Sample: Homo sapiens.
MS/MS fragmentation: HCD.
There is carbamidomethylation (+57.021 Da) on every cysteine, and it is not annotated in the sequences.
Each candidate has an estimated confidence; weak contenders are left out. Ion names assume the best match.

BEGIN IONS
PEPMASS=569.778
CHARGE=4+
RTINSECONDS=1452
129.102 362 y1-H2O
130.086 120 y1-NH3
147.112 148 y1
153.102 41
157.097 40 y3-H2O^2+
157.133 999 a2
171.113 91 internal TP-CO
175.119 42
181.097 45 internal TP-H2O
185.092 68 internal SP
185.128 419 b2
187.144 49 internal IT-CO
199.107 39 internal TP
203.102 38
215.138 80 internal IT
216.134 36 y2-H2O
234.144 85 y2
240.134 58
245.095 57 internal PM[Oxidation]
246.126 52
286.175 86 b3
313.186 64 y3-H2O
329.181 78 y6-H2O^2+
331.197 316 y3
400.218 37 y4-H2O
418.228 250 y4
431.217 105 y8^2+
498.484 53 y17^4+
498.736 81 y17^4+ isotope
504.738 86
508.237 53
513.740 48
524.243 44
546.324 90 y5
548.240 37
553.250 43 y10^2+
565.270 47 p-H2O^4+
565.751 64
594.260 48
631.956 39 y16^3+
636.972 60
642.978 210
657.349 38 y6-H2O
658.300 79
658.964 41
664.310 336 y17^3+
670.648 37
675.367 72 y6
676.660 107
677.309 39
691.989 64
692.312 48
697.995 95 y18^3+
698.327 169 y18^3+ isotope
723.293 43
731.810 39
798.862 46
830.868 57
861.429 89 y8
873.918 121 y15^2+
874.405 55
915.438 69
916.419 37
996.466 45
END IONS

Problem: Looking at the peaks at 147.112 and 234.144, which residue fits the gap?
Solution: The residue mass of serine (S) is 87.032, which matches the gap of 87.032.

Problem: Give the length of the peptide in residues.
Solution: Its length is 20 residues.

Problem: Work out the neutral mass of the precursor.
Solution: M = (m/z − 1.00728) × 4 = 2275.083 Da.

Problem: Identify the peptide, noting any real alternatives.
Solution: AITPM[Oxidation]KRPMEEDGEEKSPSK
Certainty: 95%
Could also be: AITPMKRPM[Oxidation]EEDGEEKSPSK (5%)
The peaks do not settle the modification site.